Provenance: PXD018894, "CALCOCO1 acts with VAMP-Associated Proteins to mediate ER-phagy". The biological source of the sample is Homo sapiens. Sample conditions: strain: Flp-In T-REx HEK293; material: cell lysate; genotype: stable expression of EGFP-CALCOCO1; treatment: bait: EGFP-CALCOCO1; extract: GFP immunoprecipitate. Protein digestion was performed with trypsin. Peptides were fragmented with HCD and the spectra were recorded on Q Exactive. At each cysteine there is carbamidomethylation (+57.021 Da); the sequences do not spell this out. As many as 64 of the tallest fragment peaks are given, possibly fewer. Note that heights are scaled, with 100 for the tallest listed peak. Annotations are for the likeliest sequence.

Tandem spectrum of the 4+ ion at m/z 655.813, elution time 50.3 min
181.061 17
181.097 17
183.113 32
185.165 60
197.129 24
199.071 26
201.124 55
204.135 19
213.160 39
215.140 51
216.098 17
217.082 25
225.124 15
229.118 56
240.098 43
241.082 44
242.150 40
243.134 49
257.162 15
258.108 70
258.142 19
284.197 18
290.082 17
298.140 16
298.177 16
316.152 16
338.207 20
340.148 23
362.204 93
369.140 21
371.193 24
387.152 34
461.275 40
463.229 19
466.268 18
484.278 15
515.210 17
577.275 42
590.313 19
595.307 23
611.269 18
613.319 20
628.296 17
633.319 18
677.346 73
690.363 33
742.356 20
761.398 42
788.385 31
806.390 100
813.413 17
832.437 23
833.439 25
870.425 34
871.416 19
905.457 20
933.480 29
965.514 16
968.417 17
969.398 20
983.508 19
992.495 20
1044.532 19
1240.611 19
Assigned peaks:
362.204  y3
461.275  y4
590.313  y5
677.346  y6
806.390  y7
905.457  y8
992.495  y9
243.134  b2
484.278  b4
613.319  b5
742.356  b6
870.425  b7
983.508  b8
1240.611  b10
257.162  y2-H2O
258.142  y2-NH3
788.385  y7-H2O
225.124  b2-H2O
338.207  b3-H2O
466.268  b4-H2O
595.307  b5-H2O
215.140  a2
298.140  int. SVE-H2O
316.152  int. SVE
369.140  int. QEE-H2O
371.193  int. IQE
387.152  int. QEE
515.210  int. QEEQ
Candidate peptides:
1. ELIQEEQIQEVECSVESEVSQK - 99%
PTMs: only the fixed ones
Calculated monoisotopic mass: 2619.2222 Da
Bond coverage: 14 of 21
Measured neutral mass: 2619.223 Da
Order taken from the database: E1-L2, I3-Q4, Q9-E10, V11-C13, S20-K22